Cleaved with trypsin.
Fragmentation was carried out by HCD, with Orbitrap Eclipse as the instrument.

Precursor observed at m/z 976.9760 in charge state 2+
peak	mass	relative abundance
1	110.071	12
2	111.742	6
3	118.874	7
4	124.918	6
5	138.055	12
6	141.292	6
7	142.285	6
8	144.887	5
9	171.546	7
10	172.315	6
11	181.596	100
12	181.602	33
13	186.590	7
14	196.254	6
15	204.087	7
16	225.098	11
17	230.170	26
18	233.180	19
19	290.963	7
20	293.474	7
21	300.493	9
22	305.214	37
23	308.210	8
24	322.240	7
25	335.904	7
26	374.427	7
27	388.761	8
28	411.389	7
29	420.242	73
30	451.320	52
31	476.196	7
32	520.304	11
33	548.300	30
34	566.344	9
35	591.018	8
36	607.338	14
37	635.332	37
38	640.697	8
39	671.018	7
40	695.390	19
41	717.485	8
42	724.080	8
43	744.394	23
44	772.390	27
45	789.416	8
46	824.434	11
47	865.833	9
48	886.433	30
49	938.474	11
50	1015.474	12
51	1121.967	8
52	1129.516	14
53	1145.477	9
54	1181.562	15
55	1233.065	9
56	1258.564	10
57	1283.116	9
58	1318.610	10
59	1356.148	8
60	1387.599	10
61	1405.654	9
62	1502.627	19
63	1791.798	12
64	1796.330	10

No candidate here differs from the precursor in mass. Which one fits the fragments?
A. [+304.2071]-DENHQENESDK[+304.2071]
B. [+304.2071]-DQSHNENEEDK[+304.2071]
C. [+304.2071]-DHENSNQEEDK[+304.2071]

Best fit: B

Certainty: high, 99%
Assigned peaks: 110.071 immonium H, 225.098 int SH, 305.214 intact tag, 420.242 b1+, 451.320 y1+, 520.304 a2+, 548.300 b2+, 566.344 y2+, 607.338 a3+, 635.332 b3+, 695.390 y3+, 744.394 a4+, 772.390 b4+, 824.434 y4+, 886.433 b5+, 938.474 y5+, 1015.474 b6+, 1129.516 b7+, 1181.562 y7+, 1258.564 b8+, 1318.610 y8+, 1387.599 b9+, 1405.654 y9+, 1502.627 b10+